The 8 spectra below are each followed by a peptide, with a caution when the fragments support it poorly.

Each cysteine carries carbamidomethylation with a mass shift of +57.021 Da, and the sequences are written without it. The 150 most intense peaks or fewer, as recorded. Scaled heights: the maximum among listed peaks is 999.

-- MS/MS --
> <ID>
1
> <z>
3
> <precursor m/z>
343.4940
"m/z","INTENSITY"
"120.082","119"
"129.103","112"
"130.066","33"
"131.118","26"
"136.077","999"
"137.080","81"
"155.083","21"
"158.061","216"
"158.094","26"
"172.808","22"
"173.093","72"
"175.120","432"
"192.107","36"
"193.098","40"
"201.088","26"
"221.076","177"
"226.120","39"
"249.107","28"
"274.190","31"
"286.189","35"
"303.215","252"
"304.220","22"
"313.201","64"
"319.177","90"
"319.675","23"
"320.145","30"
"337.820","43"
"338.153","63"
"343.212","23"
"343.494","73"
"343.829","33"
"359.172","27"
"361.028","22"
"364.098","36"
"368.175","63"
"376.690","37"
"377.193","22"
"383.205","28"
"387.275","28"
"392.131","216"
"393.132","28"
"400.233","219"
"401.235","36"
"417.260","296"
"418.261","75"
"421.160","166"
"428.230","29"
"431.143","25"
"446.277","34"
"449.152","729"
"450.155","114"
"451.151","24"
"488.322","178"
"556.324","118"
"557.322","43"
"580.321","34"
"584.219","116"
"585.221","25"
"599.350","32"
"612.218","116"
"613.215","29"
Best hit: M[Oxidation]FD[Dehydrated]GYNKR
Chance of being right: 75%
Other contenders: anything else (25%)
Annotated peaks: 120.082 imm F | 136.077 imm Y | 137.080 imm Y M+1 | 158.094 y1-NH3 | 175.120 y1 | 286.189 y2-NH3 | 303.215 y2 | 304.220 y2 M+1 | 319.177 y5^2+ | 337.820 precursor-NH3^3+ | 343.494 precursor^3+ | 343.829 precursor^3+ M+1 | 359.172 y6-NH3^2+ | 392.131 b3 | 393.132 b3 M+1 | 400.233 y3-NH3 | 401.235 y3-NH3 M+1 | 417.260 y3 | 418.261 y3 M+1 | 421.160 a4 | 431.143 b4-H2O | 449.152 b4 | 450.155 b4 M+1 | 580.321 y4 | 584.219 a5 | 585.221 a5 M+1 | 612.218 b5

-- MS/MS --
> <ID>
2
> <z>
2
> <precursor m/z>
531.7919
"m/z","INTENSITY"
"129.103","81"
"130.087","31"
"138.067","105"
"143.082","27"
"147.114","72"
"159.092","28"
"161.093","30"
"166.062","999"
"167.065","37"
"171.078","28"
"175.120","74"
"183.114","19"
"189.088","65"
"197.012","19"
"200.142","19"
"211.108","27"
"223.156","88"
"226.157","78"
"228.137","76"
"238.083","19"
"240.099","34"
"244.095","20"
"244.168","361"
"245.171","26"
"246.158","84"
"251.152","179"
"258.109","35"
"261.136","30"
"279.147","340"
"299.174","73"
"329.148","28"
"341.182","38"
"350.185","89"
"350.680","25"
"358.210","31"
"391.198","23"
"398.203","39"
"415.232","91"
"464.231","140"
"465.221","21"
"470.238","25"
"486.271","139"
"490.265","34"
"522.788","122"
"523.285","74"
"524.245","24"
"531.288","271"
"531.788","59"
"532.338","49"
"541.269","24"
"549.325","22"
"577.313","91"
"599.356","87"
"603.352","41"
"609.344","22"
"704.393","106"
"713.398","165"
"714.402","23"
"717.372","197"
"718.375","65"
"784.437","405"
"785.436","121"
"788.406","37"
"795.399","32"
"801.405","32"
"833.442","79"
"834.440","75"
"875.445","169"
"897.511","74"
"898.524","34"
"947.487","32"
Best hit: [Formyl]-HIANLAGNPK
Chance of being right: 90%
Other contenders: none
Annotated peaks: 129.103 y1-H2O | 130.087 y1-NH3 | 138.067 a1 | 147.114 y1 | 166.062 b1 | 167.065 b1 M+1 | 200.142 int NL-CO | 226.157 y2-H2O | 228.137 int NL | 244.168 y2 | 245.171 y2 M+1 | 251.152 a2 | 261.136 b2-H2O | 279.147 b2 | 299.174 int IAN | 341.182 y3-NH3 | 350.185 b3 | 358.210 y3 | 398.203 y4-NH3 | 415.232 y4 | 464.231 b4 | 486.271 y5 | 522.788 precursor-H2O^2+ | 523.285 precursor-H2O^2+ M+1 | 531.788 precursor^2+ | 577.313 b5 | 599.356 y6 | 713.398 y7 | 714.402 y7 M+1 | 784.437 y8 | 785.436 y8 M+1 | 801.405 b8-H2O

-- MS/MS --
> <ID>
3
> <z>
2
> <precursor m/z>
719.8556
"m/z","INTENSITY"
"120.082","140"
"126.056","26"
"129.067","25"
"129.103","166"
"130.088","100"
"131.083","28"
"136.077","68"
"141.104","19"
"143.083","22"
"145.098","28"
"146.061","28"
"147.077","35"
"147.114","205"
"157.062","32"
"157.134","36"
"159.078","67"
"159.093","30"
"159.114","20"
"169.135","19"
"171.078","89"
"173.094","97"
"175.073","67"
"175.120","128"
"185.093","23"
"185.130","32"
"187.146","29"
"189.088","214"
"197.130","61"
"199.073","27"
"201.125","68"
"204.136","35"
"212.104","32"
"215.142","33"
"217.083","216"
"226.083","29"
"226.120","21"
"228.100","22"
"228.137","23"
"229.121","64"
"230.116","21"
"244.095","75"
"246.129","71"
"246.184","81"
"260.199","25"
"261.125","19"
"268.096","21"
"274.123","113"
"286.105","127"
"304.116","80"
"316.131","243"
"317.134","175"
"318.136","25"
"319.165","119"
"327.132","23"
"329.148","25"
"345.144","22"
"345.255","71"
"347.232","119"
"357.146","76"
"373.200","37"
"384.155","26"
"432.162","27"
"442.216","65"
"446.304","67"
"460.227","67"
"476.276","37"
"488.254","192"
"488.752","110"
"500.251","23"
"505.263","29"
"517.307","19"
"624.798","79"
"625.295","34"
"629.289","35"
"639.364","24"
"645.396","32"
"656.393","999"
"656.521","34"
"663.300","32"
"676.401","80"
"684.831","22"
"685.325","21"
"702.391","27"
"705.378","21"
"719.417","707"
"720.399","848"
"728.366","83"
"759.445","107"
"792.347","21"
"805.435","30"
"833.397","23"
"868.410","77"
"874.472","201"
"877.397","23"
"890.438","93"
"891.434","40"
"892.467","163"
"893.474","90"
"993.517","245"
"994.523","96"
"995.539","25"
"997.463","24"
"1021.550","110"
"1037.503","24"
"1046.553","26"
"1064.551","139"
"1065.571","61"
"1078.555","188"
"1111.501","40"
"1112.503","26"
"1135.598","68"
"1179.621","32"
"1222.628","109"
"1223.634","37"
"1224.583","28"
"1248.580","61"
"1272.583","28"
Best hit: SESAATSESIESLK
Chance of being right: 99%
Other contenders: none
Annotated peaks: 129.103 y1-H2O | 130.088 y1-NH3 | 147.114 y1 | 189.088 a2 | 199.073 b2-H2O | 212.104 int SAA-H2O | 217.083 b2 | 230.116 int SAA | 260.199 y2 | 286.105 b3-H2O | 304.116 b3 | 347.232 y3 | 357.146 b4-H2O | 476.276 y4 | 488.254 y9-H2O^2+ | 488.752 y9-H2O^2+ M+1 | 676.401 y6 | 805.435 y7 | 892.467 y8 | 893.474 y8 M+1 | 993.517 y9 | 994.523 y9 M+1 | 1046.553 y10-H2O | 1064.551 y10 | 1135.598 y11 | 1222.628 y12 | 1223.634 y12 M+1

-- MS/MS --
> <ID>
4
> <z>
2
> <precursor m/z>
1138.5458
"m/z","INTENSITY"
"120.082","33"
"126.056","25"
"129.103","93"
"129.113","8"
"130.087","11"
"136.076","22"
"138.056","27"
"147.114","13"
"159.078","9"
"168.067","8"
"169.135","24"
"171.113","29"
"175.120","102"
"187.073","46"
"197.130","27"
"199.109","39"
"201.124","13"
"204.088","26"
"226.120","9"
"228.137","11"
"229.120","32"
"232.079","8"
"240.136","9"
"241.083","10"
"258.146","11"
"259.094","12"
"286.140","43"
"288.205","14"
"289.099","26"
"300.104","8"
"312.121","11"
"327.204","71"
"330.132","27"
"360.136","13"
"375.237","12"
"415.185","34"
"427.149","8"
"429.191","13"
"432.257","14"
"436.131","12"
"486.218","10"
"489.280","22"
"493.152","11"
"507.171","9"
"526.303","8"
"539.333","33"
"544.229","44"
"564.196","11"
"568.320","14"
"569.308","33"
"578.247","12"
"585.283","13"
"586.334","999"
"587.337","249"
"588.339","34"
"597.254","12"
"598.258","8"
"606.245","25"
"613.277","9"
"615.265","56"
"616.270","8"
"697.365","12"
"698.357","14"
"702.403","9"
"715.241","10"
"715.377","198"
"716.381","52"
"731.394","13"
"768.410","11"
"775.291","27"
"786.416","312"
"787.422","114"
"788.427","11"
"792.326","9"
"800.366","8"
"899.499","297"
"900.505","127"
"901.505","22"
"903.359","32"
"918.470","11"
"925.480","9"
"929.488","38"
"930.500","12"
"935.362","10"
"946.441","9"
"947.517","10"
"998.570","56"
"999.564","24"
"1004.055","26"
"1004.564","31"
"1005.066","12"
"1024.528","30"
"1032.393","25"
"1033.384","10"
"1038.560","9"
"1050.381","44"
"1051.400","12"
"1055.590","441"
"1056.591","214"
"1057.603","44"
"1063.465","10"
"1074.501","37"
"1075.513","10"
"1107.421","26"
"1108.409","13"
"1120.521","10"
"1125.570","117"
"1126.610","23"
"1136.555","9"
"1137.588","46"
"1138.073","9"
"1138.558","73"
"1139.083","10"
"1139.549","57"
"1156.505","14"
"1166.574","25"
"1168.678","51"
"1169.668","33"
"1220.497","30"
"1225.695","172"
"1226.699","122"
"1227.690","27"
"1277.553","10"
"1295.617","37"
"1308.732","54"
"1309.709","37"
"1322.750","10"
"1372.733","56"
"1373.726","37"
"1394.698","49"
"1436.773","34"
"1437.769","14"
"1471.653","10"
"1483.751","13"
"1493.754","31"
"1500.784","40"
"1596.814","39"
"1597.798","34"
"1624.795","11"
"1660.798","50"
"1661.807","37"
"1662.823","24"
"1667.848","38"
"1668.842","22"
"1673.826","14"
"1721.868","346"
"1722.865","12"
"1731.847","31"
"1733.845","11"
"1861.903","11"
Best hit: DAVEEACQM[Oxidation]GIGVIAEPGGSIR with an M+1 precursor
Chance of being right: 99%
Other contenders: none
Annotated peaks: 129.113 imm R | 159.078 a2 | 171.113 int AV | 175.120 y1 | 187.073 b2 | 201.124 int SI | 228.137 int GIG | 229.120 int VE | 241.083 int EE-H2O | 258.146 a3 | 259.094 int EE | 286.140 b3 | 288.205 y2 | 289.099 int CQ | 312.121 int EEA-H2O | 327.204 int GIGV | 330.132 int EEA | 360.136 int ACQ | 375.237 y3 | 415.185 b4 | 432.257 y4 | 436.131 int CQM[Oxidation] | 489.280 y5 | 493.152 int CQM[Oxidation]G | 507.171 int ACQM[Oxidation] | 544.229 b5 | 568.320 y6-H2O | 569.308 y6-NH3 | 586.334 y6 | 587.337 y6 M+1 | 588.339 y6 M+2 | 597.254 b6-H2O | 598.258 b6-H2O M+1 | 615.265 b6 | 616.270 b6 M+1 | 697.365 y7-H2O | 698.357 y7-NH3 | 715.377 y7 | 716.381 y7 M+1 | 768.410 y8-H2O | 775.291 b7 | 786.416 y8 | 787.422 y8 M+1 | 788.427 y8 M+2 | 899.499 y9 | 900.505 y9 M+1 | 901.505 y9 M+2 | 903.359 b8 | 998.570 y10 | 1032.393 b9-H2O | 1038.560 y11-NH3 | 1050.381 b9 | 1055.590 y11 | 1056.591 y11 M+1 | 1057.603 y11 M+2 | 1107.421 b10 | 1156.505 b11-CH4SO | 1168.678 y12 | 1220.497 b11 | 1225.695 y13 | 1226.699 y13 M+1 | 1308.732 y14-CH4SO | 1372.733 y14 | 1373.726 y14 M+1 | 1471.653 b14-H2O | 1483.751 y15-NH3 | 1500.784 y15 | 1731.847 y17

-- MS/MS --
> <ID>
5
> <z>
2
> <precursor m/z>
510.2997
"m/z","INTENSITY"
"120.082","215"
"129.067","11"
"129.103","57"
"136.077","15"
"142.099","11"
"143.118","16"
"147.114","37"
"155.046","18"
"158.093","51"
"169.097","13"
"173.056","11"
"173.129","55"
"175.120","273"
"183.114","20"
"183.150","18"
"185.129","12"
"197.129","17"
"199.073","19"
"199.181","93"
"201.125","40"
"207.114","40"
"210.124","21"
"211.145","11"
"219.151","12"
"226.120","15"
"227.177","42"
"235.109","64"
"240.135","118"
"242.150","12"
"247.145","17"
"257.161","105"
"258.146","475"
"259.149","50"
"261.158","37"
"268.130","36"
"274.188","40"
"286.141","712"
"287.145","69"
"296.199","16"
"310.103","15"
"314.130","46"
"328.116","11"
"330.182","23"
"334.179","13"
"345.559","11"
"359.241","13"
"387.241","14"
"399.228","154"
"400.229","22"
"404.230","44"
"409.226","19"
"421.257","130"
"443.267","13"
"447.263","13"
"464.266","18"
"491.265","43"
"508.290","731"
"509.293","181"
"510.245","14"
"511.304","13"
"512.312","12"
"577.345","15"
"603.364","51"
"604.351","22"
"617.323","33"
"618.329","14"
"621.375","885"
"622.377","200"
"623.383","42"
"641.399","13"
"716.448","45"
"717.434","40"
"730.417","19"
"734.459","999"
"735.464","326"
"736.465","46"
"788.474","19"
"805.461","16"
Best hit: [Formyl]-SGILLSFVR
Chance of being right: 75%
Other contenders: S[Formyl]GILLSFVR (15%)
Annotated peaks (best match): 120.082 imm F | 155.046 b2-H2O | 158.093 y1-NH3 | 173.056 b2 | 173.129 int LS-CO | 175.120 y1 | 183.114 int LS-H2O | 199.181 int IL-CO | 201.125 int LS | 207.114 int SF-CO | 219.151 int FV-CO | 227.177 int IL | 235.109 int SF | 247.145 int FV | 257.161 y2-NH3 | 258.146 a3 | 259.149 a3 M+1 | 268.130 b3-H2O | 274.188 y2 | 286.141 b3 | 287.145 b3 M+1 | 334.179 int SFV | 399.228 b4 | 400.229 b4 M+1 | 404.230 y3-NH3 | 421.257 y3 | 447.263 int LSFV | 491.265 y4-NH3 | 508.290 y4 | 509.293 y4 M+1 | 603.364 y5-H2O | 604.351 y5-NH3 | 621.375 y5 | 622.377 y5 M+1 | 623.383 y5 M+2 | 716.448 y6-H2O | 717.434 y6-NH3 | 734.459 y6 | 735.464 y6 M+1 | 736.465 y6 M+2

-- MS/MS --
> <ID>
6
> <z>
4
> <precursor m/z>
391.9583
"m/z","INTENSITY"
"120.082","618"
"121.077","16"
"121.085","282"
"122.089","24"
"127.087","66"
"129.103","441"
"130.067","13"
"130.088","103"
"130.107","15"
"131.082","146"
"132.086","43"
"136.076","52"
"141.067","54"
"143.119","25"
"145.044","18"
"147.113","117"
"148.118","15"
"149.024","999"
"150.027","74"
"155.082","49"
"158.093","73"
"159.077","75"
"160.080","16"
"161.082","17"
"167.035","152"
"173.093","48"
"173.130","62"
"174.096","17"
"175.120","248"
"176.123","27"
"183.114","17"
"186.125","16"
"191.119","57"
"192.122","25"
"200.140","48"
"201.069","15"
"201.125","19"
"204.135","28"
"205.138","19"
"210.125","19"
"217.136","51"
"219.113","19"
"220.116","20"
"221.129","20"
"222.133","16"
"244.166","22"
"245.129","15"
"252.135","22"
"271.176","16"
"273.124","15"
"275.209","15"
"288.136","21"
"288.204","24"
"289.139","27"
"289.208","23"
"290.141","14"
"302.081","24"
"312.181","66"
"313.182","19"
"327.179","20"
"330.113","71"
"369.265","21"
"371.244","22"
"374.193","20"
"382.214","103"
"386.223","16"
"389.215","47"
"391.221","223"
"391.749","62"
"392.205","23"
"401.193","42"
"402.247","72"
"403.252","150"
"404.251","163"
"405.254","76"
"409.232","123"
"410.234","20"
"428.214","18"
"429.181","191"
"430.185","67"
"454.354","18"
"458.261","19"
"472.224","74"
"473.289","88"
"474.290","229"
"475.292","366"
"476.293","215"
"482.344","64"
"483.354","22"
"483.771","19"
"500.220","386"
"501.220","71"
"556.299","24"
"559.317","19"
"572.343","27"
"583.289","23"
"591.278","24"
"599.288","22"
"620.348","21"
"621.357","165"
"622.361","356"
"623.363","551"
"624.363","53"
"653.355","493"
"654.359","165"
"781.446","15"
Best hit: M[Oxidation]AE[Dehydrated]VAVNAKPFPHR
Chance of being right: 85%
Other contenders: anything else (15%)
Annotated peaks: 120.082 imm F | 155.082 b2-CH4SO | 158.093 y1-NH3 | 175.120 y1 | 176.123 y1 M+1 | 201.069 b2-H2O | 312.181 y2 | 313.182 y2 M+1 | 327.179 y5^2+ | 330.113 b3 | 391.221 y3-H2O | 409.232 y3 | 410.234 y3 M+1 | 429.181 b4 | 430.185 b4 M+1 | 472.224 a5 | 483.771 y8^2+ | 500.220 b5 | 501.220 b5 M+1 | 556.299 y4 | 599.288 b6 | 653.355 y5 | 654.359 y5 M+1 | 781.446 y6

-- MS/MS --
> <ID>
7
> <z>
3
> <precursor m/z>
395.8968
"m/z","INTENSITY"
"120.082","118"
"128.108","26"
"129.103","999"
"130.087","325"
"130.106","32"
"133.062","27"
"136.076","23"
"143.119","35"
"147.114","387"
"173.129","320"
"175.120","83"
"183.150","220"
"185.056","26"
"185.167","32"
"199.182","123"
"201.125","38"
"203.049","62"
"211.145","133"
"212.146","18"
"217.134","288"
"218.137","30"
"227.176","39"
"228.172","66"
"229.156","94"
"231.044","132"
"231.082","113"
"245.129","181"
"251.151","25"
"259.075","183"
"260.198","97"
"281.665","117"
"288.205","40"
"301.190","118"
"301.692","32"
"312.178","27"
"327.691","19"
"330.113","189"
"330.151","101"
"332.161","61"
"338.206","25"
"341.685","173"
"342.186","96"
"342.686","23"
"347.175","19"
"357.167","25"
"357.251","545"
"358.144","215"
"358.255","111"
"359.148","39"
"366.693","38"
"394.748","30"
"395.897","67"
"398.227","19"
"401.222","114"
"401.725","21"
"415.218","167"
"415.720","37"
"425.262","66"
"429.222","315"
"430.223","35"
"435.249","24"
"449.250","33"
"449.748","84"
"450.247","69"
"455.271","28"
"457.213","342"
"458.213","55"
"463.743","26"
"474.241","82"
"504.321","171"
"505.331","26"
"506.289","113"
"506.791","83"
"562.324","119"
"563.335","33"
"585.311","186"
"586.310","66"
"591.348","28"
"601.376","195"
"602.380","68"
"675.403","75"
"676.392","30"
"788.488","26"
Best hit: M[Oxidation]E[Dehydrated]VVKPFPLK
Chance of being right: 90%
Other contenders: none
Annotated peaks: 120.082 imm F | 129.103 y1-H2O | 130.087 y1-NH3 | 130.106 y1-H2O M+1 | 147.114 y1 | 183.150 int PL-CO | 211.145 int PL | 212.146 int PL M+1 | 217.134 int PF-CO | 218.137 int PF-CO M+1 | 228.172 int VK | 231.082 a2 | 245.129 int PF | 259.075 b2 | 260.198 y2 | 301.190 y5^2+ | 301.692 y5^2+ M+1 | 330.151 a3 | 341.685 b6^2+ | 342.186 b6^2+ M+1 | 342.686 b6^2+ M+2 | 357.251 y3 | 358.144 b3 | 358.255 y3 M+1 | 359.148 b3 M+1 | 395.897 precursor^3+ | 415.218 b7^2+ | 415.720 b7^2+ M+1 | 457.213 b4 | 458.213 b4 M+1 | 463.743 b8^2+ | 504.321 y4 | 585.311 b5 | 586.310 b5 M+1 | 601.376 y5 | 602.380 y5 M+1

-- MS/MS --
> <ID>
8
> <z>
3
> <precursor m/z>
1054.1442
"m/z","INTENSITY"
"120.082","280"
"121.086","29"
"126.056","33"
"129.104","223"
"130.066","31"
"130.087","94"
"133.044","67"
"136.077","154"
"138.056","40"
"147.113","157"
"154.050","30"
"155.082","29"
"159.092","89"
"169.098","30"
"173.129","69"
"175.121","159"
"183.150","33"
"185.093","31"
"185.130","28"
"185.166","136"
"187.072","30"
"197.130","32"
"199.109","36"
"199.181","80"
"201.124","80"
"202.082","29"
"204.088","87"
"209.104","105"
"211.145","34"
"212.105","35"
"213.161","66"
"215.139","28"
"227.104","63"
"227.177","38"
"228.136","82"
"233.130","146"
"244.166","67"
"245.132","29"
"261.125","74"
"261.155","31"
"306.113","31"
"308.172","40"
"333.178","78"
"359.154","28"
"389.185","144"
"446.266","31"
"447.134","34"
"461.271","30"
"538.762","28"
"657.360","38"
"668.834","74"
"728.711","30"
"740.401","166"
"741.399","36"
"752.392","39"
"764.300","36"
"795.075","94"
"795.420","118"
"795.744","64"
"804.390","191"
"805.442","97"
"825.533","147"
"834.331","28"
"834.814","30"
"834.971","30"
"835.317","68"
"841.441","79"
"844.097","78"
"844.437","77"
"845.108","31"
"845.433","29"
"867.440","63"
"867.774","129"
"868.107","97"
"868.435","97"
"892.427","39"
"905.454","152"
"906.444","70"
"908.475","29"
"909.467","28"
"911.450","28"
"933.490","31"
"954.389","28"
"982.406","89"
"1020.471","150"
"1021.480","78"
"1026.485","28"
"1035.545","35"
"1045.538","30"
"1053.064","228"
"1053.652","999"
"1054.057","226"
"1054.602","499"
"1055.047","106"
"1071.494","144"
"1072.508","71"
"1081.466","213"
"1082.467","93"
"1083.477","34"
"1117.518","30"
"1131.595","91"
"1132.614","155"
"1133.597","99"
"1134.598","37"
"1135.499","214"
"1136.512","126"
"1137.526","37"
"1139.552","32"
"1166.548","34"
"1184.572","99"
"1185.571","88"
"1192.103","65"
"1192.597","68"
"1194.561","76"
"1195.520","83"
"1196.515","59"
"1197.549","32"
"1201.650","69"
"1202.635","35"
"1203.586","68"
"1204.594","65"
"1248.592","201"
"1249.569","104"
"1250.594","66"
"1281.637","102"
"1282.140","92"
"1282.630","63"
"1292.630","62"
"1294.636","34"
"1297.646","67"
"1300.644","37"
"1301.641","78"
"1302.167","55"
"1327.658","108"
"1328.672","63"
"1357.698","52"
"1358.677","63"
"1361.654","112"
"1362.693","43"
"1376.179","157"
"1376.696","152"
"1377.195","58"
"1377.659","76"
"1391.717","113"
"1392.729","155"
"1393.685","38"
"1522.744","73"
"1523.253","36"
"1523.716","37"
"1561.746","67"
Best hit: FQFHDCFVNGCDASLLLDDTPNM[Oxidation]LGEK with an M+1 precursor
Chance of being right: 98%
Other contenders: none
Annotated peaks: 120.082 imm F | 121.086 imm F M+1 | 129.104 y1-H2O | 130.066 y2-NH3^2+ | 130.087 y1-NH3 | 133.044 imm C(cam) | 147.113 y1 | 333.178 y3 | 446.266 y4 | 447.134 int NGCD | 740.401 y7-CH4SO | 741.399 y7-CH4SO M+1 | 764.300 b12^2+ | 804.390 y7 | 834.331 b14-H2O^2+ | 834.814 b14-NH3^2+ | 835.317 b6 | 905.454 y8 | 982.406 b7 | 1020.471 y9 | 1021.480 y9 M+1 | 1081.466 b8 | 1082.467 b8 M+1 | 1083.477 b8 M+2 | 1135.499 y10 | 1136.512 y10 M+1 | 1195.520 b9 | 1196.515 b9 M+1 | 1248.592 y11 | 1361.654 y12

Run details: Taxon: Arabidopsis thaliana. Peptides were produced with trypsin as the protease. Data acquired on Q Exactive.